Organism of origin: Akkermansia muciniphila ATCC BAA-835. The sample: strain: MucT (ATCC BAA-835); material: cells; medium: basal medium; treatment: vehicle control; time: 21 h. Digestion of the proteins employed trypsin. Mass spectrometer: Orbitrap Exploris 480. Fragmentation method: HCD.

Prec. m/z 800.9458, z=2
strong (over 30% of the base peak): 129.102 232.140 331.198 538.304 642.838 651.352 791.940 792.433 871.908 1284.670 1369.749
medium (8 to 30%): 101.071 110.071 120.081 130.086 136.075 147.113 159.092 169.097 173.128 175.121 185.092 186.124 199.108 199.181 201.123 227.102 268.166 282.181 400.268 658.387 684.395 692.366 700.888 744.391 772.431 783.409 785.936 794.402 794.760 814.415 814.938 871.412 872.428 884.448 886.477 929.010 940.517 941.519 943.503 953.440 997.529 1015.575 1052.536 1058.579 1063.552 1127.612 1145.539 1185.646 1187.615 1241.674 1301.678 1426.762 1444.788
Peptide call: LSVPEFNRLALEGR, probability 99%
Formula: C71H117N21O21
Calculated mass: 1599.8733 Da
Precursor error: +2.3 ppm
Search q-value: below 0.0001
Taxon: Akkermansia muciniphila
Stretches of unproven order: P4-E5, F6-R8, L9-A10, L11-E12
Annotated peaks:
mz,ion
120.081,immonium F
173.128,a2+
175.121,y1+
199.108,internal-PE-CO
201.123,b2+
227.102,internal-PE
232.140,y2+
282.181,b3-H2O+
538.304,y9++
642.838,y11-NH3++
651.352,y11++
658.387,y6+
692.366,y12-NH3++
700.888,y12++
744.391,y13++
791.940,prec-H2O++
792.433,prec-NH3++
943.503,b8+
1058.579,y9-NH3+
1127.612,b10+
1187.615,y10-NH3+
1284.670,y11-NH3+
1301.678,y11+
1369.749,b12+
1426.762,b13+